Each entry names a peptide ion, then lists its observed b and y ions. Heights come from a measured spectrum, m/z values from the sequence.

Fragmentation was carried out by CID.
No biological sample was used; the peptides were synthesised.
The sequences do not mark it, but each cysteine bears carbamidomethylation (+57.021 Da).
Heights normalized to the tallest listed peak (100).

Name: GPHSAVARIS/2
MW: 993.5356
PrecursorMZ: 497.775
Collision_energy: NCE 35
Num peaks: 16
225.608 1 b5++
292.140 4 b3
375.235 3 y3
379.172 3 b4
388.712 5 b8++
420.738 100 y8++
445.254 8 b9++
446.272 7 y4
450.210 4 b5
469.264 9 y9++
545.341 10 y5
549.278 3 b6
616.378 12 y6
620.315 2 b7
703.410 22 y7
840.469 4 y8

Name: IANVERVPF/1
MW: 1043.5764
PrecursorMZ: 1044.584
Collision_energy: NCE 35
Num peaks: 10
398.240 4 b4
518.309 30 y4
527.282 5 b5
647.351 2 y5
683.383 100 b6
746.420 6 y6
782.452 42 b7
860.462 6 y7
879.505 16 b8
931.500 3 y8

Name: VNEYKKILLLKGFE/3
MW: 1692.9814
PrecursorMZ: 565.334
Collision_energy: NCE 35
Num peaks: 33
214.119 15 b2
295.129 3 y2
297.168 2 y5++
317.663 2 b5++
343.161 12 b3
352.150 3 y3
353.710 5 y6++
381.711 3 b6++
410.252 6 y7++
438.253 28 b7++
466.794 16 y8++
480.245 40 y4
494.795 37 b8++
506.225 11 b4
530.842 18 y9++
551.337 30 b9++
593.329 71 y5
594.889 34 y10++
607.879 8 b10++
634.320 6 b5
671.926 13 b11++
676.421 65 y11++
700.437 18 b12++
706.413 95 y6
740.942 55 y12++
762.414 24 b6
773.971 70 b13++
797.964 100 y13++
819.497 48 y7
875.499 10 b7
932.582 9 y8
988.583 3 b8
1060.677 4 y9

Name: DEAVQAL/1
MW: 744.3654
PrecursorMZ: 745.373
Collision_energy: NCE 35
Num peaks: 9
245.077 4 b2
316.114 12 b3
331.198 16 y3
415.182 21 b4
430.266 6 y4
501.303 6 y5
543.241 28 b5
614.278 100 b6
630.346 1 y6

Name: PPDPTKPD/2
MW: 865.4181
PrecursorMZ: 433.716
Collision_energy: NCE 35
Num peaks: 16
195.113 4 b2
231.098 81 y2
279.150 5 y5++
310.140 66 b3
318.671 4 b6++
336.664 5 y6++
359.193 7 y3
367.198 28 b7++
385.190 100 y7++
407.193 5 b4
460.240 2 y4
508.240 5 b5
557.293 76 y5
636.335 96 b6
672.320 14 y6
769.373 26 y7

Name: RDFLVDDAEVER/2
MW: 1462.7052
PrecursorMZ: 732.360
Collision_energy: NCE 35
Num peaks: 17
272.135 9 b2
403.230 18 y3
419.204 2 b3
532.288 5 b4
603.310 100 y5
631.356 15 b5
718.337 65 y6
746.383 63 b6
833.364 10 y7
861.410 85 b7
932.447 12 b8
1045.516 8 y9
1061.490 27 b9
1160.558 7 b10
1192.584 20 y10
1289.601 21 b11
1307.611 9 y11

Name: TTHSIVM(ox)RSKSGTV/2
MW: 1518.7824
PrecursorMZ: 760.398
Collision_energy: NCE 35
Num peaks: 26
219.134 2 y2
340.162 9 b3
363.187 2 y4
427.194 13 b4
471.745 2 b8++
491.282 7 y5
540.278 22 b5
547.305 10 y10++
578.314 14 y6
579.308 47 b10++
590.821 16 y11++
622.824 38 b11++
639.346 12 b6
651.335 24 b12++
659.351 100 y12++
701.859 52 b13++
709.875 10 y13++
734.416 31 y7
786.381 4 b7
881.451 31 y8
942.483 15 b8
980.519 42 y9
1029.515 19 b9
1093.603 21 y10
1157.609 20 b10
1180.635 35 y11

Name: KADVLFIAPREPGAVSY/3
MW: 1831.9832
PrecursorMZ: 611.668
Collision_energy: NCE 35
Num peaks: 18
182.081 5 y1
269.113 27 y2
368.182 2 y3
394.239 2 b7++
429.758 9 b8++
488.248 11 y9++
523.767 4 y10++
593.293 7 y6
620.856 15 b11++
674.387 4 b6
697.893 1 b13++
733.412 30 b14++
782.946 100 b15++
787.471 6 b7
817.433 15 y15++
826.462 94 b16++
858.508 6 b8
975.489 7 y9

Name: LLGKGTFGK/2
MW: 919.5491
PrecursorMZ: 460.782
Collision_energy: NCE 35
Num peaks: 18
147.113 2 y1
204.134 3 y2
226.629 1 y4++
227.175 14 b2
284.197 2 b3
319.187 1 y6++
347.698 27 y7++
351.203 3 y3
404.240 44 y8++
412.292 2 b4
452.250 16 y4
509.272 20 y5
570.361 2 b6
637.367 5 y6
694.388 100 y7
717.429 3 b7
774.451 5 b8
807.472 7 y8

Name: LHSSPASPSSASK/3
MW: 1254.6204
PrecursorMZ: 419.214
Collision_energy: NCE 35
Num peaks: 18
234.145 6 y2
251.150 19 b2
261.637 8 b5++
288.653 92 y6++
297.156 19 b6++
305.182 2 y3
332.169 57 y7++
340.672 100 b7++
389.198 4 b8++
392.214 4 y4
425.214 2 b4
479.246 13 y5
503.246 2 y11++
555.265 2 b12++
576.299 62 y6
593.304 26 b6
663.331 17 y7
680.336 30 b7

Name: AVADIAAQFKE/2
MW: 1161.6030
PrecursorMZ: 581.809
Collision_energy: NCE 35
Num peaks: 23
171.113 6 b2
242.150 8 b3
276.155 43 y2
311.663 2 y5++
347.182 3 y6++
357.177 15 b4
403.724 1 y7++
423.224 38 y3
470.261 56 b5
496.756 19 y9++
508.282 100 b10++
541.298 48 b6
546.290 31 y10++
551.282 30 y4
612.335 31 b7
622.320 50 y5
693.357 70 y6
740.394 47 b8
806.441 22 y7
887.462 84 b9
921.468 24 y8
992.505 66 y9
1015.557 77 b10